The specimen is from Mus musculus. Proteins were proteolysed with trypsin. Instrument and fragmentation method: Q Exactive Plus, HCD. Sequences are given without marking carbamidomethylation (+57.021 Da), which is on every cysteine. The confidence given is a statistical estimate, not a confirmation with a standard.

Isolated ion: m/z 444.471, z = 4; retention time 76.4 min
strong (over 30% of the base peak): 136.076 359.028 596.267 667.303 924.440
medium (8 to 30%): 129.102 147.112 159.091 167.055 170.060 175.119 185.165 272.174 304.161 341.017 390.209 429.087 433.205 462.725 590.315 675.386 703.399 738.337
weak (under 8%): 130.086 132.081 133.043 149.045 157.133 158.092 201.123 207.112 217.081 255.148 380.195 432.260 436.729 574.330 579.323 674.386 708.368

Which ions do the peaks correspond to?
136.076 [Imm-Y]; 158.092 [y1-NH3]; 175.119 [y1]; 217.081 [TD internal]; 304.161 [y2]; 433.205 [y3]; 462.725 [b8++]; 579.323 [b5]; 596.267 [y4]; 667.303 [y5]; 708.368 [b6]; 738.337 [y6]; 924.440 [b8]

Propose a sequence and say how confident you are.
KHEAIETDIAAYEER
Confidence: very high
Runners-up: none close